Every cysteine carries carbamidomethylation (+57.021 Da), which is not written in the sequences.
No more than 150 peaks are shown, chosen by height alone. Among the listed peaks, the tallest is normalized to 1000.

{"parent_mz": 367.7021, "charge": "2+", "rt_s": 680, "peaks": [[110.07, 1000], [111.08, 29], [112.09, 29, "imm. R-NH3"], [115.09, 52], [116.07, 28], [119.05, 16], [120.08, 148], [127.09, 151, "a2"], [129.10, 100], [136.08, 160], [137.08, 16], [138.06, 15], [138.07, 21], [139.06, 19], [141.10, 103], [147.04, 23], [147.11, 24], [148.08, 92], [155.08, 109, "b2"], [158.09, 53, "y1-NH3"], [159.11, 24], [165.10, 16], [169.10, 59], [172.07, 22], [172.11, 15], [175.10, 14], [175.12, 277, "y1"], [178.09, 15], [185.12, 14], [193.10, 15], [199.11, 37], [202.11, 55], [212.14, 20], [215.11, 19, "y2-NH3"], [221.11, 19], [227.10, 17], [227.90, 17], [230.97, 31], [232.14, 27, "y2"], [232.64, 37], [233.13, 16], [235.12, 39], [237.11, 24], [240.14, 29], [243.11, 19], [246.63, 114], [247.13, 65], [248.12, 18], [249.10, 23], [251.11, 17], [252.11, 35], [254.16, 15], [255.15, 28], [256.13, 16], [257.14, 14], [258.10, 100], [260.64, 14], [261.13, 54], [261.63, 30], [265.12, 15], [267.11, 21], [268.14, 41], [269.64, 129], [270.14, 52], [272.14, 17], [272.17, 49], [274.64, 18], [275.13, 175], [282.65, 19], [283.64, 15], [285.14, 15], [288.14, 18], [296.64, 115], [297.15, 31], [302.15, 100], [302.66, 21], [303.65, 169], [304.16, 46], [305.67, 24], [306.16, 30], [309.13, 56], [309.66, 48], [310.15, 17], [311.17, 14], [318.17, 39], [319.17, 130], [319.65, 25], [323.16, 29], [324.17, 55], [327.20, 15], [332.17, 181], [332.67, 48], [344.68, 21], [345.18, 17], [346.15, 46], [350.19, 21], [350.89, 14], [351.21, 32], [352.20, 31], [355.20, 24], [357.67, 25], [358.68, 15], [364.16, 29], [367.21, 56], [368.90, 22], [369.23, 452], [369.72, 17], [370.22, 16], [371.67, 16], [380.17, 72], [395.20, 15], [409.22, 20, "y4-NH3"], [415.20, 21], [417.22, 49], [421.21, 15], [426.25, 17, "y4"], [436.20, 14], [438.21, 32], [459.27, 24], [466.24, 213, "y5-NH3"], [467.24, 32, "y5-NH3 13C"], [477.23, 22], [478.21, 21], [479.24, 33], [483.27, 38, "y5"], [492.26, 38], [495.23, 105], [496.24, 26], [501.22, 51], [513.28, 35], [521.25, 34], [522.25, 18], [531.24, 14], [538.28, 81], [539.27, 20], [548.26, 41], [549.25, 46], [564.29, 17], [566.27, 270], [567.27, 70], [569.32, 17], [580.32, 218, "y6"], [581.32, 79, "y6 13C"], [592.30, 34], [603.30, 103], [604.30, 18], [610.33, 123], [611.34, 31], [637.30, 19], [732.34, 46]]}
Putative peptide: GPPGPPGR [very strong, 98%]
Modifications: none
Chemical formula: C32H51N11O9
Error: +3.4 ppm
Share of listed intensity explained: 15%
Bond coverage: 5 of 7
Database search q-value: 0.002
Measured neutral mass: 733.390 Da
Order taken from the database: G1-P2

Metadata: Source species: Homo sapiens. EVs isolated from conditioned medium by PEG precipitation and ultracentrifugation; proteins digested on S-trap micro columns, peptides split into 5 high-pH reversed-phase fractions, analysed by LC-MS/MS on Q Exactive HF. Conditions of this sample: strain: primary bone marrow mesenchymal stem cells; material: extracellular vesicles from conditioned medium; treatment: 3D dynamic aggregate culture; medium: alpha-MEM with 10% EV-depleted fetal bovine serum; extract: PEG precipitation, S-trap digest, high pH reversed-phase fractionation. The protease here was trypsin. The mass spectrometer used for acquisition was Q Exactive HF.